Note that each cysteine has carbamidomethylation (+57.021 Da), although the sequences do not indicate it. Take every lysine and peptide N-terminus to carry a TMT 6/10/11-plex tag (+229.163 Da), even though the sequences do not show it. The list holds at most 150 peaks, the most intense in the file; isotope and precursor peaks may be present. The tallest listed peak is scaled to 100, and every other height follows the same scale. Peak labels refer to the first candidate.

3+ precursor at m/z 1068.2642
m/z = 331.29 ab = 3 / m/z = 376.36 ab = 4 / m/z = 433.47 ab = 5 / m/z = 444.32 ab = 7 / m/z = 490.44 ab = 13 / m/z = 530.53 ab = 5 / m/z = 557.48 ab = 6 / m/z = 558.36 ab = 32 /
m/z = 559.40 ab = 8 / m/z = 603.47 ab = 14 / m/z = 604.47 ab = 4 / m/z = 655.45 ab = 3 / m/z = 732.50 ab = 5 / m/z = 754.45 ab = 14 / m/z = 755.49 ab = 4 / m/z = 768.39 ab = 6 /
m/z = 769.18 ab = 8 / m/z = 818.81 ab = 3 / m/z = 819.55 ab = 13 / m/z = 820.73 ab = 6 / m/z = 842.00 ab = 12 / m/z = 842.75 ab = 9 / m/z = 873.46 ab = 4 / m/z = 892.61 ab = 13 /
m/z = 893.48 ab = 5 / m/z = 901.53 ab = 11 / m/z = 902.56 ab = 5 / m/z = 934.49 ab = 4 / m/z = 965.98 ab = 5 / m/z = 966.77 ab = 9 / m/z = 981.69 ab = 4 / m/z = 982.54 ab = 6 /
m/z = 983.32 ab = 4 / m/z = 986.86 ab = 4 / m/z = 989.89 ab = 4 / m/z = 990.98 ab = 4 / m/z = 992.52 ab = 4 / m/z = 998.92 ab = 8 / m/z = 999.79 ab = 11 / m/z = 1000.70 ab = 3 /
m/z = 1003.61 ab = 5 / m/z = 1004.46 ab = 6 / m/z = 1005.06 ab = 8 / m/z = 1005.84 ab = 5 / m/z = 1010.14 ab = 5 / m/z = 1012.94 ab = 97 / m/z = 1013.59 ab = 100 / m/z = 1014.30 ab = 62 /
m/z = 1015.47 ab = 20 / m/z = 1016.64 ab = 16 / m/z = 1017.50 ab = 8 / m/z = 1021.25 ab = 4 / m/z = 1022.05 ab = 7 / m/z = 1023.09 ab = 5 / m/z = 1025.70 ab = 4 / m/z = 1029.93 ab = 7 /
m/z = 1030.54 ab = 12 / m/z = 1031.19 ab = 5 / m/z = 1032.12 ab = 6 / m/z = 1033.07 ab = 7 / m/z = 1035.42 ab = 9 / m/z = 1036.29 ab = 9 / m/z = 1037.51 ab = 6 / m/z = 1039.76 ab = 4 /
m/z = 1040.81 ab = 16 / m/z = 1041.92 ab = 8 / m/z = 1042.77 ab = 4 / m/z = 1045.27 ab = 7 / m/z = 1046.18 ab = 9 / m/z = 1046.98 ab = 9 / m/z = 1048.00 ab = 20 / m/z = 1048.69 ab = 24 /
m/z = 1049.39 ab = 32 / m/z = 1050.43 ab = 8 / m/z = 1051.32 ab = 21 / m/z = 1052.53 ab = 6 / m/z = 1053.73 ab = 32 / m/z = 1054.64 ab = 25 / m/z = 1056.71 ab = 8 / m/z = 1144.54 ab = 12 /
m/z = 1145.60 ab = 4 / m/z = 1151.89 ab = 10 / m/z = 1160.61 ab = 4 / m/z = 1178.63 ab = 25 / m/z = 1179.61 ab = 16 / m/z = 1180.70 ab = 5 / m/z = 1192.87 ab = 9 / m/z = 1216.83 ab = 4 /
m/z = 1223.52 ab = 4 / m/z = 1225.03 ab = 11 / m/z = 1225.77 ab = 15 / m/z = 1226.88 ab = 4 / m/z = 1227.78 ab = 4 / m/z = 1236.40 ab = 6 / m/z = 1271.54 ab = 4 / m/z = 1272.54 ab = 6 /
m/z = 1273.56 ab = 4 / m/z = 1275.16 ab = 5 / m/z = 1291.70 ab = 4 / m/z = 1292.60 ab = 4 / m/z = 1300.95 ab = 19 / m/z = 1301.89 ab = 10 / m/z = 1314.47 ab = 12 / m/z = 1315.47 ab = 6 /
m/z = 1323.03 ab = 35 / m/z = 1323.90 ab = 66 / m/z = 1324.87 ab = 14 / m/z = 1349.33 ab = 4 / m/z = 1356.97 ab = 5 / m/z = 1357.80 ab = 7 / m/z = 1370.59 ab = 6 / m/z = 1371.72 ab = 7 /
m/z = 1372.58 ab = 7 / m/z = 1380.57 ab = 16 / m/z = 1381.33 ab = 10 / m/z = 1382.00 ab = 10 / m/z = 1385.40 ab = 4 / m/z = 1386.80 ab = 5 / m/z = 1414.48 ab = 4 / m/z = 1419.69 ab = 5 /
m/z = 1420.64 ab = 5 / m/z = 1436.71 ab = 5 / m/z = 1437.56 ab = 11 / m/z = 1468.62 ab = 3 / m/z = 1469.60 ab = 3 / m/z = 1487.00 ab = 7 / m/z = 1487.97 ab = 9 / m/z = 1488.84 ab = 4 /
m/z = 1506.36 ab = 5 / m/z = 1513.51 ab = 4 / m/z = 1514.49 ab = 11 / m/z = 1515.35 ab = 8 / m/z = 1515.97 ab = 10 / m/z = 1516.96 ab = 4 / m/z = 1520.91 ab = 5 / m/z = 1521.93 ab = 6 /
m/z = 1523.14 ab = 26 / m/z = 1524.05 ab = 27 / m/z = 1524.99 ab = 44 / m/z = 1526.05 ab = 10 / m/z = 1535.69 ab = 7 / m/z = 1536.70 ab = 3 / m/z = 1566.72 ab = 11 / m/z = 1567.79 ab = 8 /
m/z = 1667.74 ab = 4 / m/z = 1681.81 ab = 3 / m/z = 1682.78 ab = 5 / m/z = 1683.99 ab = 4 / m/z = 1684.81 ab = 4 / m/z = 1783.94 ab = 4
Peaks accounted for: 376.36 is y1 +K | 490.44 is y3 +GG | 603.47 is y4 +L | 732.50 is y5 +E | 819.55 is y6 +S | 982.54 is y7 +Y | 1178.63 is y9 +VP | 842.00 is y11^2 +FK | 1783.94 is y12 +T | 892.61 is y12^2 | 1030.54 is y14^2 +QF | 1151.89 is y16^2 +NE | 1225.03 is y17^2 +F | 1323.03 is y19^2 +PV | 1380.57 is y20^2 +N | 331.29 is b1 +T | 444.32 is b2 +L | 558.36 is b3 +N | 655.45 is b4 +P | 754.45 is b5 +V | 901.53 is b6 +F | 1144.54 is b8 +NE | 1419.69 is b10 +QF | 1520.91 is b11 +T | 1012.94 is b13^2 +FK | 1192.87 is b16^2 +VPY | 1300.95 is b18^2 +SE | 1160.61 is y9-18 | 1053.73 is b14-18^2 | 559.40 is b3 isotope | 604.47 is y4 isotope | 755.49 is b5 isotope | 820.73 is y6 isotope | 902.56 is b6 isotope | 1145.60 is b8 isotope | 1179.61 is y9 isotope | 1420.64 is b10 isotope
Call: TLNPVFNEQFTFKVPYSELGGK
Estimated confidence: 0.99
Chemical formula: C142[13C]12H235N30[15N]3O40; Theoretical neutral mass: 3201.7683 Da; Precursor error: +0.8 ppm; Explained intensity: 31%; Backbone bonds with an ion: 16 of 21; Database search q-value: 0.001; Protein: Synaptotagmin-1 (Syt1, P46096); Position in protein: 201-222; Taxon: Mus musculus; Neutral mass: 3201.771 Da; Order not fixed by the main ion series: N7-E8, Q9-F10, F12-K13, V14-P15

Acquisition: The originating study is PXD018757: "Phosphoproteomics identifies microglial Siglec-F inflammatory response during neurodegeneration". The sample derives from Mus musculus. Sample details: method: TMT labelled, phosphopeptide enrichment, LC-MS/MS. Protein cleavage by trypsin. Peptides were fragmented with CID. Fragment m/z values are accurate only to about 0.5.